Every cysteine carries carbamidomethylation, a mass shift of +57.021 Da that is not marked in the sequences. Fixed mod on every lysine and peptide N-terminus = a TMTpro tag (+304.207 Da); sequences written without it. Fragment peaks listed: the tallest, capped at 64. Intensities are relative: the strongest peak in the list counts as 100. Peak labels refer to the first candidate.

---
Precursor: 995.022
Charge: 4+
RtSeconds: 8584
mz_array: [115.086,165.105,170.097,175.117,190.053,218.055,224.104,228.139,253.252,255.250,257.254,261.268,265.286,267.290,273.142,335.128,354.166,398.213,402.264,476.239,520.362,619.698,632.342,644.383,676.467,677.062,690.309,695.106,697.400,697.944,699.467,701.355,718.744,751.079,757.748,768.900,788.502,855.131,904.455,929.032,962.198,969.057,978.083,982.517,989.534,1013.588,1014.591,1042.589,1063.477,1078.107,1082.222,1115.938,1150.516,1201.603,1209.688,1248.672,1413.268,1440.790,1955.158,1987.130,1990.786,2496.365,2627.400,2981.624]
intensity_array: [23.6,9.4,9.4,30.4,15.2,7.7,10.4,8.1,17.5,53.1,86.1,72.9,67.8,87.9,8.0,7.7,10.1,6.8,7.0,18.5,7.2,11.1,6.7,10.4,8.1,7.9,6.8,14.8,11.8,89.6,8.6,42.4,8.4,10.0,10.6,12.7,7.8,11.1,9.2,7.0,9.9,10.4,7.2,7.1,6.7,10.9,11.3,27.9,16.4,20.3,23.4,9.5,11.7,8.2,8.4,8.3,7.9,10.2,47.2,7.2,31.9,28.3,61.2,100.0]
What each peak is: 175.12 (y1), 476.24 (y4), 697.94 (b8++), 701.36 (y6), 969.06 (b13-H2O++), 978.08 (b13++), 1013.59 (b14++), 1063.48 (y9), 1150.52 (y10), 1248.67 (b19++), 1955.16 (b13), 2496.37 (b19)
Candidate sequences:
#1 SAVLISSKPGCFVAGADINM[Oxidation]LASCTTPQEATR	0.90
Mods: oxidation on M20 | Monoisotopic mass: 3976.0353 Da | Intensity explained: 24% | Bonds covered: 9 of 31 | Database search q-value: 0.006 | Species: Cricetulus griseus | Neutral mass: 3976.059 Da

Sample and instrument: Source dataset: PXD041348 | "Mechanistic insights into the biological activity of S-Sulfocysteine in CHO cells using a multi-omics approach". Sample organism: Cricetulus griseus. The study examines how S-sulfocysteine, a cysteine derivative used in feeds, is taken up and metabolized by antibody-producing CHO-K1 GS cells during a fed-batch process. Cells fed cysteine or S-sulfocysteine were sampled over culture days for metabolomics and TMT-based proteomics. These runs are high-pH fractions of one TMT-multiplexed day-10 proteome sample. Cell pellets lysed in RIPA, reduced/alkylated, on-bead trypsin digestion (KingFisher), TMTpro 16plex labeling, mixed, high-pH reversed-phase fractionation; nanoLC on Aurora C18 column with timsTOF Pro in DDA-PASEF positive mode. Peptides were generated by digestion with trypsin. These spectra were measured on timsTOF Pro.